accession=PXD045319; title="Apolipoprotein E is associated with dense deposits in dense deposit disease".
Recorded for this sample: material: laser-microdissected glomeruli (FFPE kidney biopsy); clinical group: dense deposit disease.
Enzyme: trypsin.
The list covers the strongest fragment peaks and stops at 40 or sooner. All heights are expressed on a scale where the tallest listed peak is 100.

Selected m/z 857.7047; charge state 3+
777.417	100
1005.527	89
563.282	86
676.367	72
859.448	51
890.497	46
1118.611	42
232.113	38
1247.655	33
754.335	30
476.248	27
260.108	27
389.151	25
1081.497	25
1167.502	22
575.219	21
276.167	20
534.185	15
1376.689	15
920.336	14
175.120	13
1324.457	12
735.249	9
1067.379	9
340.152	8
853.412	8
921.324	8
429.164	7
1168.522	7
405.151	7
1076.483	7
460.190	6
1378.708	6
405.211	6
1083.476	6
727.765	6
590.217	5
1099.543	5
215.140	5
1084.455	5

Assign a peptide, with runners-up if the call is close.
C[+57.0215]VEADC[+57.0215]GQM[+15.9949]QEELDLTISAETR - 0.99

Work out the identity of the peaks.
- 175.12: y1
- 215.14: internal LT
- 232.11: a2
- 260.11: b2
- 276.17: y2
- 389.15: b3
- 405.21: y3
- 460.19: b4
- 476.25: y4
- 563.28: y5
- 575.22: b5
- 676.37: y6
- 735.25: b6
- 777.42: y7
- 890.50: y8
- 920.34: b8
- 1005.53: y9
- 1067.38: b9
- 1083.48: y19-17^2
- 1118.61: y10
- 1247.66: y11
- 1324.46: b11
- 1376.69: y12

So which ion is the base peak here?
The peak at m/z 777.417 comes from y7, that is, the last 7 residues (TISAETR), charge 1+.

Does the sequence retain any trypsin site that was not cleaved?
The peptide contains none.

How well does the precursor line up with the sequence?
Calculation gives m/z 857.7051, hence an error of -0.5 ppm.

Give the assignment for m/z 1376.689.
The peak at m/z 1376.689 is y12: the last 12 residues (EELDLTISAETR), charge 1+.